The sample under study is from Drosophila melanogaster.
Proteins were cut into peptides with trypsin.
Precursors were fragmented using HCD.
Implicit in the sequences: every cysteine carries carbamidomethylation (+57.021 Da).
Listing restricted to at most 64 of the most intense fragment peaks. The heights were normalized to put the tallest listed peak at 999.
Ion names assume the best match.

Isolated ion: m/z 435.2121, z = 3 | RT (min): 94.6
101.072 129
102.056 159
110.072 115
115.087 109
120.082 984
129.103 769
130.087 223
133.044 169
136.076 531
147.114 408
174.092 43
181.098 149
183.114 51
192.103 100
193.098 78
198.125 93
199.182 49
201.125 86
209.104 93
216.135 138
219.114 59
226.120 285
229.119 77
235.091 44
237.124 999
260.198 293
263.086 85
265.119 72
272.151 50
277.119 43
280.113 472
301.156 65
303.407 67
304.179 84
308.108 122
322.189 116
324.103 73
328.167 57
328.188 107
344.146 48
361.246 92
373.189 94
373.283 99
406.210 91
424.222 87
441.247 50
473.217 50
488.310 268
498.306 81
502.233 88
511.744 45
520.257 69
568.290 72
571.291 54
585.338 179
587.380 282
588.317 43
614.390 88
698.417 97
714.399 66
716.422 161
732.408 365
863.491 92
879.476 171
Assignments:
y1 +K: 147.114
y2 +I: 260.198
y3 +T: 361.246
y4 +H: 498.306
y5 +S: 585.338
y6 +F: 732.408
y7 +F: 879.476
y8++ +C: 520.257
b2 +TY: 265.119
y1-H2O: 129.103
y1-NH3: 130.087
y6-H2O: 714.399
y8-NH3++: 511.744
a2: 237.124
int(CF-CO): 280.113
int(CF): 308.108
int(YC): 324.103
int(FSHT): 473.217
immonium H: 110.072
immonium F: 120.082
immonium C(cam): 133.044
immonium Y: 136.076
First choice: TYCFFSHTIK
Confidence in the match: confident, 99%
Alternatives: none found
Mods: only the fixed ones
Chemical formula: C61H86N14O16S
Theoretical neutral mass: 1302.6067 Da
Explained intensity: 61%
Observed mass: 1302.614 Da
Residues whose order the peaks leave open: T1-Y2
Likely co-fragmented peptide: SKPQFEVDIIK, charge 3, m/z 435.25; its peaks: b2 216.135, y3 373.283, b4 441.247, y4 488.310, y5 587.380, b5 588.317, y6 716.422, y7 863.491